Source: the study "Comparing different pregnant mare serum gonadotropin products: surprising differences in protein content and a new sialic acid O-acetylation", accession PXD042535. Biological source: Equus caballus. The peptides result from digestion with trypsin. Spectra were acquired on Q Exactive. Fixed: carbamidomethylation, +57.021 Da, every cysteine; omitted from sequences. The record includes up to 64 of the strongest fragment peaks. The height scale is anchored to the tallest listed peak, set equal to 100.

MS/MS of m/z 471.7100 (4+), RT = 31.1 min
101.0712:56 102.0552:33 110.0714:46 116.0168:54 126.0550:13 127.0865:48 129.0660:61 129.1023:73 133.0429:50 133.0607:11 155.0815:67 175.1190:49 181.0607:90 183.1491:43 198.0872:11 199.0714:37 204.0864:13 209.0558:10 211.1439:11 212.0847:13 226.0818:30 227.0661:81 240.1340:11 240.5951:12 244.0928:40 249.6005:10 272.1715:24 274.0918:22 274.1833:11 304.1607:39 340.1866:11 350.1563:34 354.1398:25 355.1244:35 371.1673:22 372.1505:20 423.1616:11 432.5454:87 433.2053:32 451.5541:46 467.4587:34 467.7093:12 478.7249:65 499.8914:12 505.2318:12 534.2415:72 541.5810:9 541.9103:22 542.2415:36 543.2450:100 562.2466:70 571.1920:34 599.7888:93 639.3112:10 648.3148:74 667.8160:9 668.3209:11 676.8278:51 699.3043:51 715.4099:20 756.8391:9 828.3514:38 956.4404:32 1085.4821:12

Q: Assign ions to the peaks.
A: a1 (101.0712); immonium E (102.0552); immonium H (110.0714); internal-GP-CO (127.0865); immonium C(cam) (133.0429); internal-GP (155.0815); y1 (175.1190); internal-PL-CO (183.1491); internal-PL (211.1439); b2-H2O (226.0818); b2-NH3 (227.0661); b2 (244.0928); y2 (304.1607); internal-PLE (340.1866); y5++ (350.1563); b3-H2O (354.1398); b3-NH3 (355.1244); b3 (372.1505); y10+++ (432.5454); y3 (433.2053); y11+++ (451.5541); parent-NH3++++ (467.4587); parent-NH3++++ isotope (467.7093); y7++ (478.7249); y8-H2O++ (534.2415); y8++ (543.2450); y4 (562.2466); b5-H2O (571.1920); y9++ (599.7888); y10-H2O++ (639.3112); y10++ (648.3148); y11-H2O++ (667.8160); y11-NH3++ (668.3209); y11++ (676.8278); y5 (699.3043); y12++ (756.8391); y6 (828.3514); y7 (956.4404); y8 (1085.4821)

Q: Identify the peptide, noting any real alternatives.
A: QDQCGPLEKQ(deam)HEEER - 0.99

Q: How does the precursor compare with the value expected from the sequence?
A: The deviation from the calculated m/z of 471.7102 is -0.4 ppm.